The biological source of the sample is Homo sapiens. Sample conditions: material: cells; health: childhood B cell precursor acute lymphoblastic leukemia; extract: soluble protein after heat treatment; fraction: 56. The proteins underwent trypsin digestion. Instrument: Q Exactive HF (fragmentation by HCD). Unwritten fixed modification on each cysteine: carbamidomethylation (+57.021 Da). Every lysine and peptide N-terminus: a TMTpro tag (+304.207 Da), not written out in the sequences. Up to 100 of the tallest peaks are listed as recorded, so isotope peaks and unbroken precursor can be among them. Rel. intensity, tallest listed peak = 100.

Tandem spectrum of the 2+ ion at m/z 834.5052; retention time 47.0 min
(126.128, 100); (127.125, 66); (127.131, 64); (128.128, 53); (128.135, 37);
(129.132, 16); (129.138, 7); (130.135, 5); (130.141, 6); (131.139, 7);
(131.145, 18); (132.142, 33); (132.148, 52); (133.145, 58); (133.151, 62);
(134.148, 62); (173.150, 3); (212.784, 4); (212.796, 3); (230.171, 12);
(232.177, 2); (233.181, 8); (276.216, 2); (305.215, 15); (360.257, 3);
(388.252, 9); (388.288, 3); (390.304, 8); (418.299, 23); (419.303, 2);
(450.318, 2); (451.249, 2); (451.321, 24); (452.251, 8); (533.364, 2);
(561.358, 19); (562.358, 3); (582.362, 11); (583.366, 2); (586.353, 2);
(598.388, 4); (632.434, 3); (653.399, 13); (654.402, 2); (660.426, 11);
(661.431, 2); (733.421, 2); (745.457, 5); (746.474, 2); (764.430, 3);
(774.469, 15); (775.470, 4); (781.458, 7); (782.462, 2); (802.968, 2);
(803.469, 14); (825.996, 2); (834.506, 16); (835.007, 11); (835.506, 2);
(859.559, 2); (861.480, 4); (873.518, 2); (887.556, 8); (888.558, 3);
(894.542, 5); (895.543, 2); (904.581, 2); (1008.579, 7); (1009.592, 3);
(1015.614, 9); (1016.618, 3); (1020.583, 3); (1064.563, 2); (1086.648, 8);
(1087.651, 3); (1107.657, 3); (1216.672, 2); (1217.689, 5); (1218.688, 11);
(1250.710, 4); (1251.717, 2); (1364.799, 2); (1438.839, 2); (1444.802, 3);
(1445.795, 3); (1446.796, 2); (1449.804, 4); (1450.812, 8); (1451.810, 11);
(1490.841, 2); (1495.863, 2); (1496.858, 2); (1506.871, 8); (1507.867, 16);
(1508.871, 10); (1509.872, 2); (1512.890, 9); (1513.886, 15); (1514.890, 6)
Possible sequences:
  LE[Methyl]VNLQAMK | 90%
PTMs: methylation on E2
Elemental formula: C62[13C]14H132N14[15N]4O20S
Error: +1.3 ppm
Cleavages seen: 8 of 8
Neutral mass: 1666.996 Da
Order not fixed by the main ion series: none
Interpreted peaks:
126.128: tag reporter
127.125: tag reporter
127.131: tag reporter
133.151: tag reporter
134.148: tag reporter
133.145: tag reporter
128.128: tag reporter
132.148: tag reporter
128.135: tag reporter
132.142: tag reporter
451.321: y1
418.299: b1
561.358: b2
131.145: tag reporter
834.506: precursor^2
129.132: tag reporter
305.215: intact tag
774.469: b4
653.399: y3
582.362: y2
835.007: precursor^2 iso1
660.426: b3
1015.614: b6
887.556: b5
390.304: a1
1086.648: b7
131.139: tag reporter
781.458: y4
1008.579: y6
129.138: tag reporter
130.141: tag reporter
1217.689: b8
894.542: y5
130.135: tag reporter
1250.710: y8
775.470: b4 iso1
764.430: y4-NH3
1087.651: b7 iso1
632.434: a3
1016.618: b6 iso1
888.558: b5 iso1
562.358: b2 iso1
1107.657: y7
782.462: y4 iso1
859.559: a5
533.364: a2
419.303: b1 iso1
1251.717: y8 iso1
661.431: b3 iso1
583.366: y2 iso1
654.402: y3 iso1
825.996: precursor-NH3^2
835.506: precursor^2 iso2
895.543: y5 iso1
746.474: a4